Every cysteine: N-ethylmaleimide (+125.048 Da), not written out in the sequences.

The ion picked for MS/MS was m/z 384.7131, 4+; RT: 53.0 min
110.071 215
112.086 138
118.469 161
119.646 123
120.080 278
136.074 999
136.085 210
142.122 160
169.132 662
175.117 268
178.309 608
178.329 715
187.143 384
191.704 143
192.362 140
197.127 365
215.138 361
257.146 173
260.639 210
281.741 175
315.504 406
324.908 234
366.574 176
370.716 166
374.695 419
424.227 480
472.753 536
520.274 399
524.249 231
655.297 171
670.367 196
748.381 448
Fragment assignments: y1+ (175.12); y4+ (520.27); y4++ (260.64); y6+ (748.38); y6++ (374.70); y7++ (424.23); y8++ (472.75); y8+++ (315.50); b2+ (215.14); b2-H2O+ (197.13); a2+ (187.14); H immonium (110.07); R-NH3 immonium (112.09); Y immonium (136.07)
Shortlist:
- ITLTYPVLN(+0.98)HAHR [firm, 98%]
Mods: deamidation on N9 | Molecular formula: C70H110N20O19 | Cleavages seen: 6 of 12 | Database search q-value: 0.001 | Observed mass: 1534.823 Da | Order not fixed by the main ion series: I1-T2, L3-Y5, L8-N9, H10-H12

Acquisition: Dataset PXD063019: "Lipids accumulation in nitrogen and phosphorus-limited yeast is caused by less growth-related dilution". Organisms in this study: Yarrowia lipolytica and Rhodotorula toruloides. Recorded for this sample: strain: IFO0880; material: cells; method: label-free data-dependent acquisition, Orbitrap Fusion Lumos. Proteolytic enzyme: trypsin. Note that fragmentation was by HCD.